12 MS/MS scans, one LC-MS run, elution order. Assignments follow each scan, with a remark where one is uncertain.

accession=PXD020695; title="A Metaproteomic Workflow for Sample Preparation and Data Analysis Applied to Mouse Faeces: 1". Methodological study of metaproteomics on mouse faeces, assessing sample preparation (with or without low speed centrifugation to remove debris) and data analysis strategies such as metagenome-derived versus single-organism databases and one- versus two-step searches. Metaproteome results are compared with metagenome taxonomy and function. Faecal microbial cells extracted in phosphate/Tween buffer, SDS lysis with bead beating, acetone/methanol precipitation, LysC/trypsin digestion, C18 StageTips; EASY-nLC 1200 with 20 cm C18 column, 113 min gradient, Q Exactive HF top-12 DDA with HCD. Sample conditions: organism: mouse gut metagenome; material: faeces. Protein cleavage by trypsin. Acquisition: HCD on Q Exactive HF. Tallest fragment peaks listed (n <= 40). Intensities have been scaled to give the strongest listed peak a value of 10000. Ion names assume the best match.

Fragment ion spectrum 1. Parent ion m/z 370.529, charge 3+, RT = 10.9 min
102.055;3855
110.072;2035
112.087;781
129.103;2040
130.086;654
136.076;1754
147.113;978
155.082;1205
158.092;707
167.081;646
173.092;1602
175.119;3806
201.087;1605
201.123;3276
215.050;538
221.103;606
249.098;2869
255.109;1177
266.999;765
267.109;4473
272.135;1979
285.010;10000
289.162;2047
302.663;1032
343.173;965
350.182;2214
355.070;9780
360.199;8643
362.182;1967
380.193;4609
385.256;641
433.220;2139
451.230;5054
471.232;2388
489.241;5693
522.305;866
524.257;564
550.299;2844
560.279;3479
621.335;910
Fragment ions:
a1 102.055
imm. H 110.072
imm. R-NH3 112.087
y1-NH3 158.092
int(AE-CO) 173.092
y1 175.119
int(AE) 201.087
b2-H2O 249.098
b2 267.109
y2-NH3 272.135
y2 289.162
y3-NH3 343.173
y3 360.199
b3-H2O 362.182
b3 380.193
b4-H2O 433.220
b4 451.230
y4-H2O 471.232
y4 489.241
a5 522.305
b5 550.299
y5 560.279
b6 621.335
Putative peptide: EHIAVAEANR (prob. 99%)
Matched intensity: 63%

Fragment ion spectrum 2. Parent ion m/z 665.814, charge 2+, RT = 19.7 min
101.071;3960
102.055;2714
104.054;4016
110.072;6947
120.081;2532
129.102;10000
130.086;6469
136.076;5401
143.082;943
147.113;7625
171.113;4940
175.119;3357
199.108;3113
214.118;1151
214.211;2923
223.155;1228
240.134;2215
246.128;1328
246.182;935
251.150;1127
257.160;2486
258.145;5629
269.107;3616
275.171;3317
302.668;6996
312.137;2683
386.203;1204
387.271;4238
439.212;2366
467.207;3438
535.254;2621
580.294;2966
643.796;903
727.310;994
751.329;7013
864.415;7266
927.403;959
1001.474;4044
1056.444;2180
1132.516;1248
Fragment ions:
imm. Q 101.071
imm. E 102.055
imm. M 104.054
imm. H 110.072
y1-H2O 129.102
y1-NH3 130.086
y1 147.113
a2 171.113
b2 199.108
int(HI-CO) 223.155
int(HI) 251.150
y2-H2O 257.160
y2-NH3 258.145
int(MH) 269.107
y2 275.171
b3-H2O 312.137
y3-H2O 386.203
a4 439.212
b4 467.207
y4 535.254
b5 580.294
y6 751.329
y7 864.415
b8 927.403
y8 1001.474
b9 1056.444
y9 1132.516
Putative peptide: TPMHISEMEQK (prob. 99%)
Matched intensity: 76%

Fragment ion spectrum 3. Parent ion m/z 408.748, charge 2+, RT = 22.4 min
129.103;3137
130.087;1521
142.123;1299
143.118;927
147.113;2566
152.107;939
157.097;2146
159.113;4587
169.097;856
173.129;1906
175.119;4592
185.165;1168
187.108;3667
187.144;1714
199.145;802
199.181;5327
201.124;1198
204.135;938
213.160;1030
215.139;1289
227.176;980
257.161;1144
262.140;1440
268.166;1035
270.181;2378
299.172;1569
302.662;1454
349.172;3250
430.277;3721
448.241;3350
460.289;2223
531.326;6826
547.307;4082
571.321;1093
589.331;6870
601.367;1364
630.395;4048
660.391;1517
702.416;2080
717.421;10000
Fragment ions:
a2 129.103
y1-NH3 130.087
y1 147.113
b2 157.097
y2 262.140
b3 270.181
y3 349.172
y4 448.241
y5 547.307
y6 660.391
y7 717.421
Putative peptide: VGLVVSDK (prob. 99%)
Matched intensity: 35%

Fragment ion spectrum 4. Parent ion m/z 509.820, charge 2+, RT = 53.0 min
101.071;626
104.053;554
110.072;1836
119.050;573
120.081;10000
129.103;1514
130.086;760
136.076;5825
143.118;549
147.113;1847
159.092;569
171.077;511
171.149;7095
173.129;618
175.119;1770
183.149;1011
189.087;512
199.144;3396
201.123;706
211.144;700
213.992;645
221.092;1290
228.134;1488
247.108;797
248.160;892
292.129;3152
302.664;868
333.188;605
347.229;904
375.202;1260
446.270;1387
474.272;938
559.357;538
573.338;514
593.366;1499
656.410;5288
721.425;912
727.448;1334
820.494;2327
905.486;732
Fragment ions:
imm. Q 101.071
imm. F 120.081
y1-H2O 129.103
y1-NH3 130.086
y1 147.113
a2 171.149
int(VT-CO) 173.129
b2 199.144
int(VT) 201.123
int(VQ) 228.134
y2 248.160
y3 347.229
int(VQF) 375.202
int(VVQF) 474.272
b5 573.338
y5 593.366
y6 721.425
y7 820.494
Putative peptide: VVVQFVVTK (prob. 99%)
Matched intensity: 55%

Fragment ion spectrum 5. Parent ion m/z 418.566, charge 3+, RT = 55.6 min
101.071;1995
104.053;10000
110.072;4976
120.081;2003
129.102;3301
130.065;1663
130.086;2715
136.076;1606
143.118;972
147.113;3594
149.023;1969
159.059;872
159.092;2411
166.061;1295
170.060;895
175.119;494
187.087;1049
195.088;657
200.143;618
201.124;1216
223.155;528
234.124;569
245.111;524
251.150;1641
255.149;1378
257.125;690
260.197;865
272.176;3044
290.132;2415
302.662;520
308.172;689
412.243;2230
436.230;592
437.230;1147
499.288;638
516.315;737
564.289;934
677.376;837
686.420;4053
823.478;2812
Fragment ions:
imm. Q 101.071
imm. M 104.053
imm. H 110.072
y1-H2O 129.102
y1-NH3 130.086
y1 147.113
imm. W 159.092
int(HG) 195.088
int(IH-CO) 223.155
int(IH) 251.150
int(QQ) 257.125
y2 260.197
a2 290.132
int(IHG) 308.172
y7^2 412.243
int(HGLQ) 436.230
int(WIH) 437.230
y4-NH3 499.288
y4 516.315
y6 686.420
y7 823.478
Putative peptide: MWIHGLQQLK (prob. 98%)
Matched intensity: 68%

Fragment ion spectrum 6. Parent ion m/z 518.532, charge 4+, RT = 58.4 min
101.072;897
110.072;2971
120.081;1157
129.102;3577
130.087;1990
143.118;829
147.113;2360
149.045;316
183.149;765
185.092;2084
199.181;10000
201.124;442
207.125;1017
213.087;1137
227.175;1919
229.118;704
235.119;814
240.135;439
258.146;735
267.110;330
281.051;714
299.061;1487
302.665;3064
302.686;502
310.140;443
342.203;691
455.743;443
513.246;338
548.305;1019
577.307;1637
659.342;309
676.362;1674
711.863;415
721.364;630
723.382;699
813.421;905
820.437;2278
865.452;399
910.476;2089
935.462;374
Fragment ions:
imm. Q 101.072
imm. H 110.072
imm. F 120.081
y1-H2O 129.102
y1-NH3 130.087
y1 147.113
int(DP-CO) 185.092
a2 199.181
int(LD-CO) 201.124
int(PH-CO) 207.125
int(DP) 213.087
b2 227.175
int(LD) 229.118
int(PH) 235.119
y2-NH3 258.146
int(HE) 267.110
int(DPP) 310.140
b3 342.203
y8^2 455.743
int(HEFV) 513.246
y5 548.305
y15^3 577.307
y6-NH3 659.342
y6 676.362
y12^2 711.863
int(PPLHEF) 721.364
int(PLHEFV) 723.382
y7 813.421
y15^2 865.452
y8 910.476
Putative peptide: LLDPPLHEFVPHQTATQK (prob. 90%)
Matched intensity: 80%

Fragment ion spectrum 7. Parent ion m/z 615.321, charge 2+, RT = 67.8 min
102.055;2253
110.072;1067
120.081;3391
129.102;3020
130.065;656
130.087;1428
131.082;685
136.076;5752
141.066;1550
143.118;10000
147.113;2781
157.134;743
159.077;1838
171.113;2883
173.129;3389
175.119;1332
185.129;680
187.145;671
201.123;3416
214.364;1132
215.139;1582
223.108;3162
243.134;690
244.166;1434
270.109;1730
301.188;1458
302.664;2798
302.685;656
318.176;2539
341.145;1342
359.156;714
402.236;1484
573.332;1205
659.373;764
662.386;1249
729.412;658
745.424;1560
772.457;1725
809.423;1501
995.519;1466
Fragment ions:
imm. F 120.081
y1-H2O 129.102
y1-NH3 130.087
int(TG-CO) 131.082
imm. Y 136.076
int(TG-H2O) 141.066
a2 143.118
y1 147.113
int(TG) 159.077
b2 171.113
int(IS-CO) 173.129
int(LT-CO) 187.145
int(IS) 201.123
int(LT) 215.139
y2 244.166
y3 301.188
y4 402.236
y6 662.386
y7-CH4SO 745.424
y7 809.423
y9-CH4SO 995.519
Putative peptide: GISYM[Oxidation]FLTGPK (prob. 90%)
Matched intensity: 67%

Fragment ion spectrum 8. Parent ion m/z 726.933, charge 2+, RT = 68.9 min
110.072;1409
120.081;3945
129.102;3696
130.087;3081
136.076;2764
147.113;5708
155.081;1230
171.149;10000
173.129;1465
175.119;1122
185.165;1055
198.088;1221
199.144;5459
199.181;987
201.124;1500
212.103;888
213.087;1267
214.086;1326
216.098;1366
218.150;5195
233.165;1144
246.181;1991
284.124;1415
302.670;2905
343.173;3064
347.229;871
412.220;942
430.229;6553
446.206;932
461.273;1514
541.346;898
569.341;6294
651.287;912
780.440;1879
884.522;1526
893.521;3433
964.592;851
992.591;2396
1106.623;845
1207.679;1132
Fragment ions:
y1-H2O 129.102
y1-NH3 130.087
y1 147.113
y2 246.181
b3 343.173
y3 347.229
y4 461.273
a5 541.346
b5 569.341
b7 780.440
y8 884.522
b8 893.521
a9 964.592
b9 992.591
b10 1106.623
b11 1207.679
Putative peptide: RADLIPNLVNTVK (prob. 99%)
Matched intensity: 41%

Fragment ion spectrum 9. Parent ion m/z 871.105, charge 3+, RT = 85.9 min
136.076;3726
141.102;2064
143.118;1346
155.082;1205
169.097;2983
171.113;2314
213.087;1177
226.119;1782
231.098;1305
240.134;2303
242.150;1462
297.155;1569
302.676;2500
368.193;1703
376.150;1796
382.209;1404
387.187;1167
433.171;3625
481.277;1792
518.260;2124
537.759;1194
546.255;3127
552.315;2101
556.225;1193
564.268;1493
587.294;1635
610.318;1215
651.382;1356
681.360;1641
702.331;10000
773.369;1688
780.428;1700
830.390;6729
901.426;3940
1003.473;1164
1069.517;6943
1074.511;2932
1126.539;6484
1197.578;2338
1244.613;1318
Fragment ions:
imm. Y 136.076
int(PA-CO) 141.102
int(GI-CO) 143.118
int(GP) 155.082
int(PA) 169.097
int(GI) 171.113
b2-H2O 213.087
int(AGP) 226.119
b2 231.098
int(PAA) 240.134
int(AAV) 242.150
int(AAGP) 297.155
int(PAAGA) 368.193
b3-H2O 376.150
int(PAAAA) 382.209
y7^2 387.187
b4-H2O 433.171
int(PAAAAV) 481.277
b5-H2O 546.255
int(PAEEE) 556.225
b5 564.268
y6 702.331
y7 773.369
y8 830.390
y9 901.426
b10 1003.473
y11 1069.517
b11 1074.511
y12 1126.539
y13 1197.578
b13 1244.613
Putative peptide: ETYGIEPAAAAVAVAAGPAAGAPAEEEK (prob. 90%)
Matched intensity: 84%

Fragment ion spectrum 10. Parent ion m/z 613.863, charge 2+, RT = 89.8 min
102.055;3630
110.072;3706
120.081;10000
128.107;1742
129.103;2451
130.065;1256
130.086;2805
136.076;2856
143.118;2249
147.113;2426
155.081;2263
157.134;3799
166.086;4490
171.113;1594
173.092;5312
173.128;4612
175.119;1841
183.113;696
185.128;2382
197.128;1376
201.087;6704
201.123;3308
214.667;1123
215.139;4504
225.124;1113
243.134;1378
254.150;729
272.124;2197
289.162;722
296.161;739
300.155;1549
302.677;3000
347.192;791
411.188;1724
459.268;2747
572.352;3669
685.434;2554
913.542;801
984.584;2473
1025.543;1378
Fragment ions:
a1 102.055
y1 175.119
a2 215.139
b2-H2O 225.124
b2 243.134
y2 289.162
b3-H2O 296.161
int(IAD) 300.155
b4-H2O 411.188
y4 459.268
y5 572.352
y6 685.434
y8 913.542
y9 984.584
Putative peptide: EIADLLIAVNR (prob. 35%) or EIADILLAVNR (prob. 30%) or EIADLLLAVNR (prob. 30%)
Leucine and isoleucine cannot be told apart here.

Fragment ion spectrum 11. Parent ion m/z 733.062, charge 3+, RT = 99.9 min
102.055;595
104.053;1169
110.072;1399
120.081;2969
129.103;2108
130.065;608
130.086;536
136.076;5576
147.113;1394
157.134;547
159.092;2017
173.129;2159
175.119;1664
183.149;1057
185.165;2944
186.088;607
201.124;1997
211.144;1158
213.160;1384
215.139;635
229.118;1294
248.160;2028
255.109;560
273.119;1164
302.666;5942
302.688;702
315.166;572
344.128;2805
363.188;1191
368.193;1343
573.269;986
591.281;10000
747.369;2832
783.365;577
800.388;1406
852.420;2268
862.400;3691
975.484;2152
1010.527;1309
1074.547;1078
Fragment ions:
imm. M 104.053
y1-H2O 129.103
y1-NH3 130.086
y1 147.113
int(SL-CO) 173.129
int(PL-CO) 183.149
int(IV-CO) 185.165
b3 186.088
int(SL) 201.124
int(PL) 211.144
int(IV) 213.160
int(ID) 229.118
y2 248.160
b4-H2O 255.109
b4 273.119
int(PMD) 344.128
y3 363.188
b5-H2O 368.193
y5-H2O 573.269
y5 591.281
y7 747.369
b10-NH3 783.365
b10 800.388
y8 862.400
y9 975.484
b12 1010.527
y10 1074.547
Putative peptide: GGASLAASNAPLIVIDGVPMDTK (prob. 99%)
Matched intensity: 67%

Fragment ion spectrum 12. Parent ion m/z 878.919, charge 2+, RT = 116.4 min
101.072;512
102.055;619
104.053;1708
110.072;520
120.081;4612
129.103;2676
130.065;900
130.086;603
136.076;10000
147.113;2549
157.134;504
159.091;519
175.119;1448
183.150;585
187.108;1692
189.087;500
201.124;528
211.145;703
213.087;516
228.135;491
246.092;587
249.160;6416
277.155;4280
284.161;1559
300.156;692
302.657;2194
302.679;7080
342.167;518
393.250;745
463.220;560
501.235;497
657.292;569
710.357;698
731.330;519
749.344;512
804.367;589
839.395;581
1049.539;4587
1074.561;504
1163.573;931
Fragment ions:
imm. E 102.055
imm. M 104.053
imm. F 120.081
y1-H2O 129.103
y1-NH3 130.086
imm. Y 136.076
y1 147.113
int(PI-CO) 183.150
int(PI) 211.145
int(MN) 246.092
a2 249.160
b2 277.155
int(LAD) 300.156
y3 393.250
b4 463.220
int(PIEAMD) 657.292
y6 710.357
y7 839.395
y9 1049.539
y10 1163.573
Putative peptide: YLADMNPIEAMDFVK (prob. 99%)
Matched intensity: 67%